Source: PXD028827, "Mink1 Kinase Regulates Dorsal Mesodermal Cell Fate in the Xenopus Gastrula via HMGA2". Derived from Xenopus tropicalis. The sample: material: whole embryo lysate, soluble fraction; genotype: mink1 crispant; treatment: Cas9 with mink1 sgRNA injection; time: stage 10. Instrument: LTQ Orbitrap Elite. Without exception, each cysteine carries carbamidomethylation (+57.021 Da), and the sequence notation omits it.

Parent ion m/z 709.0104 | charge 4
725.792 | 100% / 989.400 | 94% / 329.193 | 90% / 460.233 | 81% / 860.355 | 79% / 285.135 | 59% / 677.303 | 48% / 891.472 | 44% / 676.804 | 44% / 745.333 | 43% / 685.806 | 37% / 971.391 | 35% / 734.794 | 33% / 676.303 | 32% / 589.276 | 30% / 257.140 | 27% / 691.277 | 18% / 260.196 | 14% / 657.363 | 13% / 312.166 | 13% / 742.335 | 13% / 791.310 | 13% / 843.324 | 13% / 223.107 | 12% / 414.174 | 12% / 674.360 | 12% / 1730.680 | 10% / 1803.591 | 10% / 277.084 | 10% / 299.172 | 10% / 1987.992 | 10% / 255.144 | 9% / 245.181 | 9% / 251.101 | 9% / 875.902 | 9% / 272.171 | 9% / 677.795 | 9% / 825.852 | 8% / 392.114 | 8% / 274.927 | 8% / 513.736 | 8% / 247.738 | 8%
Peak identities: 255.144 (y2-NH3); 257.140 (a2); 272.171 (y2); 285.135 (b2); 312.166 (y3-NH3); 329.193 (y3); 414.174 (b3); 460.233 (y4); 513.736 (b10-H3PO4^2); 589.276 (y5); 676.303 (y6); 685.806 (b14-H3PO4^2); 691.277 (b13^2); 725.792 (b14-H2O^2); 734.794 (b14^2); 745.333 (y7-H3PO4); 860.355 (y8-H3PO4); 989.400 (y9-H3PO4)
Proposed peptides:
1. HFES[+79.9663]TGRASAEGASM[+15.9949]MEDS[+79.9663]SEMGPR (tentative)
2. HFESTGRAS[+79.9663]AEGASM[+15.9949]MEDS[+79.9663]SEMGPR (doubtful)
3. HFEST[+79.9663]GRASAEGASM[+15.9949]MEDS[+79.9663]SEMGPR (doubtful)
The doubt is over which residue is modified.